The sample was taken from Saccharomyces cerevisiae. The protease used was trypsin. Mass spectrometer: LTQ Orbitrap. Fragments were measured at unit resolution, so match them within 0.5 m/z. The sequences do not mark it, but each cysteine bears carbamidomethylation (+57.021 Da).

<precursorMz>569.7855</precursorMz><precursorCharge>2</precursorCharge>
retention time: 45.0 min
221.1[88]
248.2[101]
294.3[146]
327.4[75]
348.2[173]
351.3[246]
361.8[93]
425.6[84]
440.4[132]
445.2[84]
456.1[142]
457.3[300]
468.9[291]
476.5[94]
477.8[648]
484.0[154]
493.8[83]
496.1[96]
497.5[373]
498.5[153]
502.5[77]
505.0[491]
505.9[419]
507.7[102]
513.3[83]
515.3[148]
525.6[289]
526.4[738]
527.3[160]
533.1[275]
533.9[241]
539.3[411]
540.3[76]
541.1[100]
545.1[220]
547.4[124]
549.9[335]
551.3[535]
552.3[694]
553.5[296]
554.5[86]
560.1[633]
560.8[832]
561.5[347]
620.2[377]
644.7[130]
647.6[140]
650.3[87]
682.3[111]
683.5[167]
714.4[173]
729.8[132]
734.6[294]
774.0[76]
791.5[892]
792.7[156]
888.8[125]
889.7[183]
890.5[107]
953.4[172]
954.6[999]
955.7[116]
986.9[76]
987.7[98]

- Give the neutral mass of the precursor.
  1137.556 Da, found by subtracting 1.00728 from the m/z and multiplying the difference by 2.

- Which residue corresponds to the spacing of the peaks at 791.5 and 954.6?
  For a gap of 163.1, the match is tyrosine (Y), with residue mass 163.1.

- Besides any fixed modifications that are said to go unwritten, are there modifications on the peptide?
  Yes, this peptide has a heavy SILAC label on R9.

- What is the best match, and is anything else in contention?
  1. SPYGNYYLR[+6.0201] (almost certain)

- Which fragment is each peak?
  [(294.3, "y2"), (348.2, "b3"), (440.4, "y3-NH3"), (457.3, "y3"), (477.8, "y7²⁺"), (526.4, "y8²⁺"), (560.8, "prec-H2O²⁺"), (682.3, "b6"), (734.6, "y5"), (791.5, "y6"), (792.7, "y6+i"), (954.6, "y7"), (955.7, "y7+i")]

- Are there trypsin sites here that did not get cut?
  No missed sites.

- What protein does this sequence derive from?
  Ribonuclease T2-like (RNY1, Q02933), residues 342 to 350.

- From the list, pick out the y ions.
  y2, y3, y5, y6, y7 and y8.

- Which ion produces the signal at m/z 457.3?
  m/z 457.3 is y3: the last 3 residues (YLR), charge 1+.